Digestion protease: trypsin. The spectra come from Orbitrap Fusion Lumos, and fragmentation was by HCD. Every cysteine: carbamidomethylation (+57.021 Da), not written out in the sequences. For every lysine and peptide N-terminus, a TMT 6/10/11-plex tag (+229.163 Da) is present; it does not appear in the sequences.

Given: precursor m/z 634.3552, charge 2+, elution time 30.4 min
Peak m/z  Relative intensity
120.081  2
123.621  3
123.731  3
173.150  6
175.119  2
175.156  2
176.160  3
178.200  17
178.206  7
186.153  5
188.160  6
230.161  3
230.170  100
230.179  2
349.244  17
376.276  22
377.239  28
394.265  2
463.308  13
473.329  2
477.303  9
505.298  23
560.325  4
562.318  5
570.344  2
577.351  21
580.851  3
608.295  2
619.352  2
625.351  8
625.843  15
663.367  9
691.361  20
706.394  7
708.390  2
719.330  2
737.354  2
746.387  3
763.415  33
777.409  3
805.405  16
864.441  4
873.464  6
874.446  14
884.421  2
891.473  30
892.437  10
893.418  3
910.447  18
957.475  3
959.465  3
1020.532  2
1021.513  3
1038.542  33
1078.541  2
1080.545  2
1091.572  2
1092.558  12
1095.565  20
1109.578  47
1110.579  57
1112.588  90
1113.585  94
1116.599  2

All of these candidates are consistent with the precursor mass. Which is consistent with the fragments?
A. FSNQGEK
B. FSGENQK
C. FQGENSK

C = FQGENSK. Matched b and y fragment ions: 4 for A, 4 for B and 12 for C.

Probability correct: 0.99
Peak assignments:
  230.170 intact tag
  763.415 y5
  891.473 y6
  377.239 b1
  505.298 b2
  376.276 y1
  577.351 y3
  691.361 b4
  349.244 a1
  805.405 b5
  625.843 p-NH3²⁺
  874.446 y6-NH3
  463.308 y2
  892.437 b6
  477.303 a2
  663.367 a4
  625.351 p-H2O²⁺
  706.394 y4
  873.464 y6-H2O
  562.318 b3
  560.325 y3-NH3
  864.441 a6
  777.409 a5
  746.387 y5-NH3
  120.081 F immonium